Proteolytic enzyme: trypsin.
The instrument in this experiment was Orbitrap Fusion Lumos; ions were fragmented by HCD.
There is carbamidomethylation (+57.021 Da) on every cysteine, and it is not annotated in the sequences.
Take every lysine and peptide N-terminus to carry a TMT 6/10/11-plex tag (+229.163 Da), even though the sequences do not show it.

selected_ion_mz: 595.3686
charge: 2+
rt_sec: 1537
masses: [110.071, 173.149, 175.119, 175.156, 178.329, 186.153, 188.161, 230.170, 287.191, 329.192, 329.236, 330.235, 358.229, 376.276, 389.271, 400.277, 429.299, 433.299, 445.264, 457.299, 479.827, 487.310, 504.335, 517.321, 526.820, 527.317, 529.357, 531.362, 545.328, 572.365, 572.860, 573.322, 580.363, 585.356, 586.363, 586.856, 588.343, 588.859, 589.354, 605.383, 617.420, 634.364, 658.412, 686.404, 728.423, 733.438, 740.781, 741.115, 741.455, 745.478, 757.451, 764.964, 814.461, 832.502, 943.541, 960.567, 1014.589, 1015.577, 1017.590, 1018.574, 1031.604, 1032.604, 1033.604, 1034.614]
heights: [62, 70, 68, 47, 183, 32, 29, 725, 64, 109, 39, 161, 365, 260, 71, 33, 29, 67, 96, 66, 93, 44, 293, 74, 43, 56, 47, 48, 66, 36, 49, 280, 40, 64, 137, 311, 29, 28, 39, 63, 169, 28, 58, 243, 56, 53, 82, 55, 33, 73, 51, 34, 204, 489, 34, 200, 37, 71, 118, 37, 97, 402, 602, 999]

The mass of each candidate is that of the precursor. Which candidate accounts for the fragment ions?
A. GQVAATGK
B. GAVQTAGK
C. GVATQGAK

Candidate B: GAVQTAGK.

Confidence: almost certain
Matched peaks: [(376.28, "y1"), (433.30, "y2"), (504.34, "y3"), (605.38, "y4"), (733.44, "y5"), (832.50, "y6"), (287.19, "b1"), (358.23, "b2"), (457.30, "b3"), (585.36, "b4"), (686.40, "b5"), (757.45, "b6"), (814.46, "b7"), (487.31, "y3-NH3"), (330.24, "a2"), (429.30, "a3"), (658.41, "a5"), (586.36, "precursor-H2O 2+"), (586.86, "precursor-NH3 2+"), (230.17, "cleaved tag")]